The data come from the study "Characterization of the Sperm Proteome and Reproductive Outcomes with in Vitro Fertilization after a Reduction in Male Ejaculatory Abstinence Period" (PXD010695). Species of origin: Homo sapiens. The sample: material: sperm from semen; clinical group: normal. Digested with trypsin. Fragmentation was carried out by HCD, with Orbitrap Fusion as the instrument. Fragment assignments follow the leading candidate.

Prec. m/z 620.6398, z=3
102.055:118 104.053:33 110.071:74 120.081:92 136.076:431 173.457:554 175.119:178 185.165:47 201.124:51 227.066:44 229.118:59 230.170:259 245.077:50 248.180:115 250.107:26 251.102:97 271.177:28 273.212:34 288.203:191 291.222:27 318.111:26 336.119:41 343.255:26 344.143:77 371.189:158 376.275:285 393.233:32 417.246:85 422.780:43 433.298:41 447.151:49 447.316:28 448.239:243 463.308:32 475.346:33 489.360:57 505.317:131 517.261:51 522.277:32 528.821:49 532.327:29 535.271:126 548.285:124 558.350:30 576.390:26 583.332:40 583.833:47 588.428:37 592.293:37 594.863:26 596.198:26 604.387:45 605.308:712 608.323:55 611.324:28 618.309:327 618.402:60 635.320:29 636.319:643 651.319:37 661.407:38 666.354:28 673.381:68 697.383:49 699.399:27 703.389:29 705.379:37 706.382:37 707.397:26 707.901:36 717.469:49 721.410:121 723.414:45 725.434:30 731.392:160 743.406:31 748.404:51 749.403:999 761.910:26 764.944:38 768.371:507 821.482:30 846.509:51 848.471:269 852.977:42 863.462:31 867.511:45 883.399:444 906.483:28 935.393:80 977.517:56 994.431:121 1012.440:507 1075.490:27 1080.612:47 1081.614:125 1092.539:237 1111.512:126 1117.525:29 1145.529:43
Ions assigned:
175.119 → y1
288.203 → y2
417.246 → y3
548.285 → y4
605.308 → y5
768.371 → y6
883.399 → y7
1012.440 → y8
1111.512 → y9
448.239 → b1
535.271 → b2
636.319 → b3
749.403 → b4
848.471 → b5
977.517 → b6
1092.539 → b7
271.177 → y2-NH3
994.431 → y8-H2O
517.261 → b2-H2O
618.309 → b3-H2O
731.392 → b4-H2O
608.323 → a3
721.410 → a4
201.124 → int. VE-CO
227.066 → int. ED-H2O
229.118 → int. VE
245.077 → int. ED
318.111 → int. GME
336.119 → int. DYG
344.143 → int. VED
102.055 → E immonium
104.053 → M immonium
136.076 → Y immonium
230.170 → whole tag
Top candidate: [TMT6plex]-W[Dioxidation]STLVEDYGMELR
Assignment confidence: 90%
Stretches of unproven order: none